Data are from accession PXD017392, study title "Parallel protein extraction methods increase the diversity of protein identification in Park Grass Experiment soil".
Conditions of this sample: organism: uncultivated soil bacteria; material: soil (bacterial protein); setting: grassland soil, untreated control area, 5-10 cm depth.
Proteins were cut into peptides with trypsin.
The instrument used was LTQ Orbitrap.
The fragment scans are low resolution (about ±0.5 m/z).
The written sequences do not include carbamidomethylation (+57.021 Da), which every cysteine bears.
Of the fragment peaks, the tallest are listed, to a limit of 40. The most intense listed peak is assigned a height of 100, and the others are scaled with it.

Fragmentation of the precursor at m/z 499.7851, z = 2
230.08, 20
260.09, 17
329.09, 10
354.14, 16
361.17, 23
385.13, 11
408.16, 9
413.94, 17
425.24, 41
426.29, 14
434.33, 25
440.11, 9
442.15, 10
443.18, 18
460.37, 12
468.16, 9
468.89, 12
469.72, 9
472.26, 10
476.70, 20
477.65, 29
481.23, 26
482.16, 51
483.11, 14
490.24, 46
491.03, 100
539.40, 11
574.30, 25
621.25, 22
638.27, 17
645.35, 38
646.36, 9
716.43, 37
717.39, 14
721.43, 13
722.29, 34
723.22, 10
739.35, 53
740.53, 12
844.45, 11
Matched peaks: y2 (260.09), b4 (354.14), y3 (361.17), b5-NH3 (408.16), b5 (425.24), b5 isotope (426.29), y4 (460.37), p-H2O 2+ (491.03), y5 (574.30), b7-NH3 (621.25), b7 (638.27), y6 (645.35), y6 isotope (646.36), y7 (716.43), y7 isotope (717.39), b8-NH3 (722.29), b8-NH3 isotope (723.22), b8 (739.35), b8 isotope (740.53), y8 (844.45)
Peptide candidates:
* GPQAANVTKL, firm, 99%
Mods: none; Theoretical neutral mass: 997.5556 Da; Intensity explained: 58%; Order not fixed by the main ion series: G1-P2, K9-L10